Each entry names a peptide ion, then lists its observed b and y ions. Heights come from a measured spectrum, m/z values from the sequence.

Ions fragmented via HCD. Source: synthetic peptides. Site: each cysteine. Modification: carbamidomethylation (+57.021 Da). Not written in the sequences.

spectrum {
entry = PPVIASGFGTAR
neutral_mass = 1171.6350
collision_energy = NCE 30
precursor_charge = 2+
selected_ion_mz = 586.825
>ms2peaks
175.119: 1300 y1
195.113: 1300 b2
294.181: 3501 b3
404.225: 600 y4
407.265: 2800 b4
440.238: 400 y9++
478.302: 1200 b5
538.298: 7402 y11++
551.294: 700 y5
565.334: 600 b6
608.315: 2300 y6
695.347: 5298 y7
766.384: 9702 y8
769.424: 200 b8
826.446: 100 b9
879.468: 10000 y9
927.493: 200 b10
978.537: 4199 y10
1075.589: 5200 y11
}

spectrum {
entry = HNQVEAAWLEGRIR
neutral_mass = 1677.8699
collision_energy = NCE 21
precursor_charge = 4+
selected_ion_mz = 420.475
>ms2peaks
175.119: 200 y1
240.122: 400 b4++
251.166: 200 y4++
252.109: 400 b2
304.643: 700 b5++
310.515: 300 y7+++
315.688: 300 y5++
334.194: 300 y8+++
340.162: 500 b6++
357.873: 200 y9+++
372.230: 2000 y6++
380.168: 4099 b3
465.269: 4800 y7++
479.236: 2700 b4
500.788: 3899 y8++
536.307: 10000 y9++
600.828: 5400 y10++
608.279: 1700 b5
679.316: 1000 b6
750.353: 400 b7
}

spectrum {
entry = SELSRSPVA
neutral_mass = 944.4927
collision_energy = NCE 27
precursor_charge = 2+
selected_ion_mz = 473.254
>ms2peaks
189.123: 100 y2
217.082: 6602 b2
286.176: 400 y3
330.166: 600 b3
330.669: 600 b6++
373.208: 300 y4
379.196: 2700 b7++
428.730: 1200 b8++
529.309: 600 y5
573.299: 500 b5
616.341: 4800 y6
660.331: 1899 b6
729.425: 10000 y7
856.452: 1200 b8
858.468: 100 y8
}

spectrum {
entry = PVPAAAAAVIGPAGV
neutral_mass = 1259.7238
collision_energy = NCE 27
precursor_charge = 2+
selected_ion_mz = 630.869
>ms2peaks
118.086: 1100 y1
175.108: 1300 y2
197.128: 1400 b2
246.145: 300 y3
343.198: 5698 y4
365.218: 500 b4
400.219: 10000 y5
436.255: 800 b5
507.293: 1200 b6
513.303: 3999 y6
578.330: 1899 b7
612.372: 1899 y7
649.367: 4800 b8
683.409: 500 y8
748.435: 4900 b9
754.446: 300 y9
861.519: 2400 b10
918.541: 3101 b11
1015.594: 300 b12
1064.610: 300 y13
1086.631: 300 b13
1143.652: 400 b14
}

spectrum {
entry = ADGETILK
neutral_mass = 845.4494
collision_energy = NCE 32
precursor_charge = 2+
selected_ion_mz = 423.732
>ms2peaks
147.113: 5498 y1
187.071: 7998 b2
244.093: 900 b3
260.197: 10000 y2
373.135: 200 b4
373.281: 2100 y3
474.183: 200 b5
474.329: 3799 y4
603.371: 1000 y5
660.393: 7202 y6
775.420: 3701 y7
}

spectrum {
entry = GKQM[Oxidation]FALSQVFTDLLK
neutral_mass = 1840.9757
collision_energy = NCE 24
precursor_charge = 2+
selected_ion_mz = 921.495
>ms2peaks
736.424: 5000 y6
792.407: 10000 b7
828.937: 5000 y14++
1050.583: 10000 y9
1163.667: 5000 y10
1234.704: 5000 y11
}

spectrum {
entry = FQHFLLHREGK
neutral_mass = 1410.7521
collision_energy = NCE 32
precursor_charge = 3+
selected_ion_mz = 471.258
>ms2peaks
147.113: 300 y1
204.134: 800 y2
276.134: 1700 b2
313.672: 1200 y5++
333.177: 300 y3
370.214: 1100 y6++
413.193: 1600 b3
426.756: 900 y7++
489.278: 1600 y4
500.290: 3501 y8++
540.299: 100 b8++
568.820: 10000 y9++
604.820: 200 b9++
626.337: 4299 y5
632.849: 600 y10++
673.346: 600 b5
739.421: 3301 y6
786.430: 200 b6
852.505: 3799 y7
999.573: 2200 y8
}